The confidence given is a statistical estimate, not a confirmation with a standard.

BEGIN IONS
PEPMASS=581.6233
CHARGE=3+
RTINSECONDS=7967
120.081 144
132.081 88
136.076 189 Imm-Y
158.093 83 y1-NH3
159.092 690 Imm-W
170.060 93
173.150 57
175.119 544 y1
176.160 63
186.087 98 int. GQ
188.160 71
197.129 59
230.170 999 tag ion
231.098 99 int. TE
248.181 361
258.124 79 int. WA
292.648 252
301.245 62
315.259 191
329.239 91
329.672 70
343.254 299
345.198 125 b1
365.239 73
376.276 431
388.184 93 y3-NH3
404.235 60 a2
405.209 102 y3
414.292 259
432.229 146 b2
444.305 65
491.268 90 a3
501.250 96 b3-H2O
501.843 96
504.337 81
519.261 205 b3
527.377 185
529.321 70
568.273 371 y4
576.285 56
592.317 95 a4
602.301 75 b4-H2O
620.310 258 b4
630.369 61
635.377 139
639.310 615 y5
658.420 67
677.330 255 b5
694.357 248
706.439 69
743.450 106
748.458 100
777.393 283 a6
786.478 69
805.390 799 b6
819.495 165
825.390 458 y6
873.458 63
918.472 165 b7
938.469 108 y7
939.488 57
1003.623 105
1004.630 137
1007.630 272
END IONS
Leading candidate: [TMT6plex]-DSSTGQLWAYTER
Match confidence: very strong, 99%
Also possible: none
Chemical formula: C73[13C]4H116N19[15N]O26
Precursor mass error: +0.4 ppm
Intensity explained: 60%
Protein match: Vacuolar protein sorting-associated protein 18 homolog (VPS18, Q9P253)
Protein positions: 372-384
Measured neutral mass: 1741.848 Da

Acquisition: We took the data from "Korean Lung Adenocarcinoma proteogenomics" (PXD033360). This one is from Homo sapiens. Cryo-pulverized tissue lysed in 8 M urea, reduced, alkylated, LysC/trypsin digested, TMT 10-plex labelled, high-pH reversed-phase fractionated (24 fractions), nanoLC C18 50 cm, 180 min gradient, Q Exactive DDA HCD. The proteins were cleaved with trypsin. MS2 spectra: HCD, acquired on Q Exactive.